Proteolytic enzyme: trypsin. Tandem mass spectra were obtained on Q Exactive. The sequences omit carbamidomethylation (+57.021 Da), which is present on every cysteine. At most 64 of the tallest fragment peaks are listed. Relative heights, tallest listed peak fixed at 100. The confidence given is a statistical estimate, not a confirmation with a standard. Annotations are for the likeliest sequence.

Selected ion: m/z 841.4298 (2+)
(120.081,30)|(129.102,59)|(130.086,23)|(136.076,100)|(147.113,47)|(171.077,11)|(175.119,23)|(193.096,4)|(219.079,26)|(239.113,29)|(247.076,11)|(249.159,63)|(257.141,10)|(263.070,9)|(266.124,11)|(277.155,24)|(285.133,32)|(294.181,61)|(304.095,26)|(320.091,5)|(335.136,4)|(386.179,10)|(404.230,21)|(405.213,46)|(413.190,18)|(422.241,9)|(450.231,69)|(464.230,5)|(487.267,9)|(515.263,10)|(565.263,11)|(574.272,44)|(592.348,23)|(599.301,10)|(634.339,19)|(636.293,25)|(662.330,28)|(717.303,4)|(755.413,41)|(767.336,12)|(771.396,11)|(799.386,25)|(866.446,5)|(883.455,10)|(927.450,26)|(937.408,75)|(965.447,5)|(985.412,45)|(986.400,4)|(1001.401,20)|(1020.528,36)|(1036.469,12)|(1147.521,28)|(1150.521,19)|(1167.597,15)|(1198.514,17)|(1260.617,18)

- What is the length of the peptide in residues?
  Residue count: 13.

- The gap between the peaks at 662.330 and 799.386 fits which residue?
  Measured gap 137.056 versus residue mass 137.059: a match to histidine (H).

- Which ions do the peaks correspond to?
  imm(F) at 120.081, y1-H2O at 129.102, y1-NH3 at 130.086, imm(Y) at 136.076, y1 at 147.113, int(TH) at 239.113, a2 at 249.159, int(HF-CO) at 257.141, int(HQ) at 266.124, b2 at 277.155, int(HF) at 285.133, y2 at 294.181, y3-H2O at 404.230, y3-NH3 at 405.213, y3 at 422.241, b7²⁺ at 464.230, a4 at 487.267, b4 at 515.263, b9-H2O²⁺ at 565.263, b9²⁺ at 574.272, y5 at 592.348, a5 at 634.339, b5 at 662.330, y6 at 755.413, a6 at 771.396, b6 at 799.386, y7-NH3 at 866.446, b7 at 927.450, y8 at 1020.528, b9 at 1147.521, y9 at 1167.597, b10 at 1260.617

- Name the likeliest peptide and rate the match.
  {"YLTHFHQYGIQFK": "confident"}
Another precursor seems to contribute: DM(+15.99)GYNVSMMADSTSR (2+, m/z 840.84): y1 at 175.119, b2 at 263.070, b3 at 320.091, y4 at 450.231, y6 at 636.293, y7 at 767.336, y9 at 985.412, y11 at 1198.514